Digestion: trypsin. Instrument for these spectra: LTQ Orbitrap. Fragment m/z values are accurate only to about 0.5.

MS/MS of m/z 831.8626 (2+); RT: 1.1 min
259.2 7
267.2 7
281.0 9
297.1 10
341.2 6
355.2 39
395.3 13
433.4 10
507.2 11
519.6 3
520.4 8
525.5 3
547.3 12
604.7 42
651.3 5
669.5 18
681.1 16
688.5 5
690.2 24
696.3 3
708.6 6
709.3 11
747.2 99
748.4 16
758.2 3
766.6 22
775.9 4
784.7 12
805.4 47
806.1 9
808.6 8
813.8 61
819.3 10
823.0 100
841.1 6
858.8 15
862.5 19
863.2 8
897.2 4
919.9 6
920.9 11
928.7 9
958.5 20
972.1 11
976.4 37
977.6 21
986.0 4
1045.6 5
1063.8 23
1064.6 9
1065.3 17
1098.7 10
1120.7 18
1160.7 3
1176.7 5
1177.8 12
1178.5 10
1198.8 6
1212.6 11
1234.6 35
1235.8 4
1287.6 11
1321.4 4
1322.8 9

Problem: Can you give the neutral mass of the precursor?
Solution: With 1.00728 as the proton mass, (m/z − 1.00728) × 2 = 1661.711 Da.

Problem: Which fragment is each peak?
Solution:
y5 433.4
y7 547.3
y8 604.7
y11 805.4
y12 862.5
y14 976.4
y15 1063.8
y16 1120.7
y17 1177.8
y18 1234.6
y20++ 690.2
y22++ 747.2
b20 1287.6
y14-H2O 958.5
y15-H2O 1045.6
y17-NH3 1160.7
y23-H2O++ 766.6
b4-H2O 267.2
b8-H2O 525.5
b10-H2O 669.5
b19-H2O 1212.6
prec-H2O++ 823.0
y14 isotope 977.6
y18 isotope 1235.8

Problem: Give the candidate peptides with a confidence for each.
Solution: LGGGGSGGGSGGGGGSGGGGGSGR (confidence 99%)

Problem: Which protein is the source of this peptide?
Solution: Spider silk-constituting element SpiCE-NMi1 (SpiCE-NMi1, A0A8X6WI55), residues 1188 to 1211.

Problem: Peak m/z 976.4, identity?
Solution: m/z 976.4 is y14: the last 14 residues (GGGGGSGGGGGSGR), charge 1+.

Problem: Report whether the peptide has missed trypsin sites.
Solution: No missed sites.